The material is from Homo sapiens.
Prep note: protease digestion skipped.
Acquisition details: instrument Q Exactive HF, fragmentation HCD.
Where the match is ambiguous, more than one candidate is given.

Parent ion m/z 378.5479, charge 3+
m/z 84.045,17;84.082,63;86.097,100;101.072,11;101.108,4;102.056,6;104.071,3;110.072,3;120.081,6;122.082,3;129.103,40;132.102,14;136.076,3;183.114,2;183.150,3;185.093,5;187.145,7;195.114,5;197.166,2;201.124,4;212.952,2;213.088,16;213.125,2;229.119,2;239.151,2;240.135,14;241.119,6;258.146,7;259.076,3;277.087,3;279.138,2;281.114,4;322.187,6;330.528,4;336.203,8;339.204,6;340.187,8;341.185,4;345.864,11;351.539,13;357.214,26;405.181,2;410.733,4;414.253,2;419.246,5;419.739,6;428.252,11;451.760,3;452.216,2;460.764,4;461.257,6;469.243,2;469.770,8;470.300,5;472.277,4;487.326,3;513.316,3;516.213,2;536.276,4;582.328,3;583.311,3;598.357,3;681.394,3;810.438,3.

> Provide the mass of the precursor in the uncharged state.
1132.622 Da = 3 × (m/z − 1.00728).

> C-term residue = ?
Leucine or isoleucine, L/I.

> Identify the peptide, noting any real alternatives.
KEVLQKEM[+15.9949]L, 0.99

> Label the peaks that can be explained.
imm. L/I (86.097) | imm. K-NH3 (84.082) | b3 (357.214) | imm. E-H2O (84.045) | b2-H2O (240.135) | y1 (132.102) | b7++ (428.252) | imm. Q (101.072) | b3-NH3 (340.187) | b2 (258.146) | b2-NH3 (241.119) | imm. E (102.056) | b3-H2O (339.204) | b7-NH3++ (419.739) | b4 (470.300) | b7-H2O++ (419.246) | y4 (536.276) | a1 (101.108) | int EV-CO (201.124) | y4-CH4SO (472.277) | b5 (598.357) | int EM[+15.9949]-H2O (259.076) | int EM[+15.9949] (277.087) | int KEM[+15.9949] (405.181) | y2 (279.138) | int EV (229.119)

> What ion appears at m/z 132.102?
The ion y1 accounts for m/z 132.102: the last residue (L), charge 1+.

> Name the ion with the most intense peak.
m/z 86.097 represents imm. L/I, namely the immonium ion of leucine or isoleucine.